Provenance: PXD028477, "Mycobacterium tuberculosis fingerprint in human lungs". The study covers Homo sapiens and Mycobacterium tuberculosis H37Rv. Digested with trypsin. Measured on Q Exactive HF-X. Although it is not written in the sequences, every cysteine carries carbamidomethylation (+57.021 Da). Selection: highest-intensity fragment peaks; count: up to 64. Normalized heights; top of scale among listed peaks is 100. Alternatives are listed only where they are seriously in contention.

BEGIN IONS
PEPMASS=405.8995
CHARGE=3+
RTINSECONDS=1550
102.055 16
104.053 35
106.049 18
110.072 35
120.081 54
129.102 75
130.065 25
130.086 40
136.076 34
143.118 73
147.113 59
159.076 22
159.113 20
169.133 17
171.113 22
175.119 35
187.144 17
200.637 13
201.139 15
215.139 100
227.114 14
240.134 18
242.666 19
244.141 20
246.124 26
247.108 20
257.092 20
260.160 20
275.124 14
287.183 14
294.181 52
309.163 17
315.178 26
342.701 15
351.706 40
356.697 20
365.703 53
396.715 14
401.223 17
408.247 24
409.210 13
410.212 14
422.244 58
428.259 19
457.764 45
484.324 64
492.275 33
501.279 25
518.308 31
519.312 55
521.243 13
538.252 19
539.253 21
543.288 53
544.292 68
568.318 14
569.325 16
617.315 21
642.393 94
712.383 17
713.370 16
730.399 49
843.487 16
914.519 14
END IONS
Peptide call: IQHHTLLASPV
ID confidence: very strong
Molecular formula: C55H90N16O15
Matched intensity: 29%
Backbone bonds with an ion: 5 of 10
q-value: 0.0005
Protein: Alpha-2-macroglobulin (A2M, Q7SIH1)
Organism: Bos taurus
Fragment assignments: {"215.139": "y2", "617.315": "b5", "309.163": "b5(2+)", "730.399": "b6", "365.703": "b6(2+)", "843.487": "b7", "422.244": "b7(2+)", "914.519": "b8", "457.764": "b8(2+)", "501.279": "b9(2+)", "543.288": "y10-NH3(2+)", "712.383": "b6-H2O", "713.370": "b6-NH3", "356.697": "b6-H2O(2+)", "492.275": "b9-H2O(2+)", "110.072": "imm H"}